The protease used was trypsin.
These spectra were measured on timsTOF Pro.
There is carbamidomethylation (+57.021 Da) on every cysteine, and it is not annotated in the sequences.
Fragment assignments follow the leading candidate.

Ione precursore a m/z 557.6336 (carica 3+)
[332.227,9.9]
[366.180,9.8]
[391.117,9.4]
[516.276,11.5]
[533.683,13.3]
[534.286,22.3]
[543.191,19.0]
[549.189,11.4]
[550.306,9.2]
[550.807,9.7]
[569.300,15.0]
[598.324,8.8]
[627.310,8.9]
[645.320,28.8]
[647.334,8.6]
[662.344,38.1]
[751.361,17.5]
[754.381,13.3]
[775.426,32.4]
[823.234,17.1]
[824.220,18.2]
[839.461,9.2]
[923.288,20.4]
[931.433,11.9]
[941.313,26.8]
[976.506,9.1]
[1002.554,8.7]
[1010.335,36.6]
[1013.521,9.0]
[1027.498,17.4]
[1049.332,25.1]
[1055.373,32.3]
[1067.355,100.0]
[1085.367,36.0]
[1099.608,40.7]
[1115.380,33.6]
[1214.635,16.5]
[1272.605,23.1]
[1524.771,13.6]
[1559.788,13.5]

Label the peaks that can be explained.
332.23: y3 +GKK
534.29: y5 +SD
662.34: y6 +Q
775.43: y7 +L
1002.55: y9 +NL
1099.61: y10 +P
550.31: y10²⁺
1214.64: y11 +D
1524.77: b14
516.28: y5-H2O
645.32: y6-NH3
754.38: b14-NH3²⁺
550.81: y10²⁺ M+1

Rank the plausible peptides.
TIEIDPNLLQSDGKK (confidence 0.99)

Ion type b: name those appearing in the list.
b14.

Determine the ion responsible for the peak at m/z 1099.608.
m/z 1099.608 is labelled y10, which refers to the last 10 residues (PNLLQSDGKK), charge 1+.